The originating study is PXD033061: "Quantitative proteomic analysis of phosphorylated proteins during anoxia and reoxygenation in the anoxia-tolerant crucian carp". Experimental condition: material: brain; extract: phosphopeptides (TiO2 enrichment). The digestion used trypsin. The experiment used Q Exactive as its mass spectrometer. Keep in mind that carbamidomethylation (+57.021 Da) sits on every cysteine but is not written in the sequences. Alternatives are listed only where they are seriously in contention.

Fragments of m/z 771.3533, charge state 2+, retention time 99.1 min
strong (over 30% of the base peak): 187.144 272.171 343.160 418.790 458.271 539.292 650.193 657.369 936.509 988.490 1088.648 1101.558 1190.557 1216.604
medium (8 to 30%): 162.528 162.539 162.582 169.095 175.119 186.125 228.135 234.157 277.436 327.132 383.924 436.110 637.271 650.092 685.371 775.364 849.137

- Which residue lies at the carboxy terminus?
  R (arginine).

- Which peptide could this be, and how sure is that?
  #1 LNDLS(+79.97)FDAQSVPR (confidence 99%)

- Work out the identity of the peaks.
  175.12 (y1) | 228.14 (b2) | 272.17 (y2) | 343.16 (b3) | 458.27 (y4) | 657.37 (y6) | 988.49 (y9-H3PO4) | 1101.56 (y10-H3PO4) | 1216.60 (y11-H3PO4)

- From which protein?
  Cyclic AMP-responsive element-binding protein 1a (creb1a, A0A6P6JKA9, Carassius auratus), residues 116 to 128; number of other genes with the same peptide: 1.

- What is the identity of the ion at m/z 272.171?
  m/z 272.171 represents y2, namely the last 2 residues (PR), charge 1+.